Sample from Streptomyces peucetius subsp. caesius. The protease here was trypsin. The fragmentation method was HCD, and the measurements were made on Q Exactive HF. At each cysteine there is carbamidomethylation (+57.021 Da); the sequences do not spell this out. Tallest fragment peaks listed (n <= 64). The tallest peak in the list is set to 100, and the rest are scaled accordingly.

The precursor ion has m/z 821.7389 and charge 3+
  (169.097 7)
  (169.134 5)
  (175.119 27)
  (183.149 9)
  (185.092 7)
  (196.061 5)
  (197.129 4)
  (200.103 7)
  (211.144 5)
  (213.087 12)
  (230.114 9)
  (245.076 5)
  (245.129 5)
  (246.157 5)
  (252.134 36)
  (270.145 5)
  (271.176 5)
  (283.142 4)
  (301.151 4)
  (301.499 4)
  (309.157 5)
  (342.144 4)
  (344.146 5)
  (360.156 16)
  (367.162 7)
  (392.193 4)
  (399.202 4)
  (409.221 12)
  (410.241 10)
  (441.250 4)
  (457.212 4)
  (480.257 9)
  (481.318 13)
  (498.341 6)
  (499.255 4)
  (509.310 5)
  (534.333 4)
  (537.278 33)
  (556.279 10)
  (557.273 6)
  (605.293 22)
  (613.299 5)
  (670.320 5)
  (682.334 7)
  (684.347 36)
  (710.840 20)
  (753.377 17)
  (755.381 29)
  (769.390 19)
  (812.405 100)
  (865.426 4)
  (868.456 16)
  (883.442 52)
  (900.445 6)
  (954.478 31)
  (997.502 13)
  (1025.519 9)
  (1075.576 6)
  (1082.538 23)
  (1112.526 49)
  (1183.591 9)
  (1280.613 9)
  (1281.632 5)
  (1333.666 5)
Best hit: DPFPVGGVVEDPATGAAAGAFGAYAR
P(correct): 0.99
Modified residues: none; Elemental formula: C111H163N29O35; Mass error: +3.3 ppm; Share of listed intensity explained: 80%; Backbone bonds with an ion: 23 of 25; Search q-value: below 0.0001; Protein: PhzF family phenazine biosynthesis protein (OGH68_30175, A0ABY6IEA9); Location: 217-242
Matched peaks:
| m/z | ion |
|---|---|
| 169.10 | int. PA |
| 169.13 | int. PV-CO |
| 175.12 | y1 |
| 185.09 | a2 |
| 197.13 | int. PV |
| 200.10 | int. GAA |
| 213.09 | b2 |
| 230.11 | int. ATG |
| 245.08 | int. ED |
| 245.13 | int. PF |
| 246.16 | y2 |
| 252.13 | int. PAT-H2O |
| 270.15 | int. PAT |
| 301.15 | int. ATGA |
| 342.14 | b3-H2O |
| 344.15 | int. VED |
| 360.16 | b3 |
| 392.19 | y3-NH3 |
| 409.22 | y3 |
| 410.24 | int. PVGGV |
| 441.25 | int. PFPV |
| 457.21 | b4 |
| 480.26 | y4 |
| 509.31 | int. PVGGVV |
| 537.28 | y5 |
| 556.28 | b5 |
| 613.30 | b6 |
| 670.32 | b7 |
| 684.35 | y6 |
| 755.38 | y7 |
| 769.39 | b8 |
| 812.41 | y8 |
| 868.46 | b9 |
| 883.44 | y9 |
| 954.48 | y10 |
| 997.50 | b10 |
| 1025.52 | y11 |
| 1082.54 | y12 |
| 1112.53 | b11 |
| 1183.59 | y13 |
| 1280.61 | b13 |
| 1333.67 | y15-H2O |